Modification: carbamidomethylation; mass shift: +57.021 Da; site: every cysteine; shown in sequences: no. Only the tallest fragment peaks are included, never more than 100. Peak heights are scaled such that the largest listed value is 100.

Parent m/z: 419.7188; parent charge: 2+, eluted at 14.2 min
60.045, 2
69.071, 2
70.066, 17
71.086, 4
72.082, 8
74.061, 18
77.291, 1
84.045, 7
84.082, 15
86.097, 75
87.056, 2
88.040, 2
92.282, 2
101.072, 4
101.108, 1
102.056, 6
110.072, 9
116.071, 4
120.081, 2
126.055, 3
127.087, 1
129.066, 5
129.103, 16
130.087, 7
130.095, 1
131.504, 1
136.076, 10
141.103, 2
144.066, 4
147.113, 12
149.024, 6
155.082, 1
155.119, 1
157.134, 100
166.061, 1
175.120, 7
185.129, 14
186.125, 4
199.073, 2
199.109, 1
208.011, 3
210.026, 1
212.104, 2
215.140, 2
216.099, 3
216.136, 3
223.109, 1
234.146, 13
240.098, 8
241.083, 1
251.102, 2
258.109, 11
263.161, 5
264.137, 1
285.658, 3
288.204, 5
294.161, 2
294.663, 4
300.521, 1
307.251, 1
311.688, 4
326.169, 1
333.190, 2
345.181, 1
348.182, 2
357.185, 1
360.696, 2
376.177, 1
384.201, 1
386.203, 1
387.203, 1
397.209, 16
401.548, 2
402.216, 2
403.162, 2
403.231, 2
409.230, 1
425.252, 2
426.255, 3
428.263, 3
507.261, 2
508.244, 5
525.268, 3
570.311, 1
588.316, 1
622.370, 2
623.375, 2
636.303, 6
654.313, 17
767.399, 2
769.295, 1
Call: AIEQYSK (confident)
PTMs: none; Chemical formula: C37H59N9O13; Calculated mass: 837.4232 Da; Precursor error: -0.2 ppm; Share of listed intensity explained: 66%; Bond coverage: 6 of 6; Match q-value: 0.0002; Stretches of unproven order: none
Identified fragments:
y1 147.113
y2 234.146
y3 397.209
y4 525.268
y5 654.313
y6 767.399
y6^2 384.201
b2 185.129
y1-H2O 129.103
y1-NH3 130.087
y2-H2O 216.136
y4-H2O 507.261
y4-NH3 508.244
y5-H2O 636.303
a2 157.134
int. YS-CO 223.109
int. EQ-H2O 240.098
int. YS 251.102
int. EQ 258.109
S immonium 60.045
E-H2O immonium 84.045
K-NH3 immonium 84.082
L/I immonium 86.097
Q immonium 101.072
K immonium 101.108
E immonium 102.056
Y immonium 136.076

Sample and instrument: The biological source of the sample is Fusarium graminearum. Conditions of this sample: extract: stress granule-enriched fraction. The proteins had been digested by trypsin. Mass spectrometer used: Q Exactive.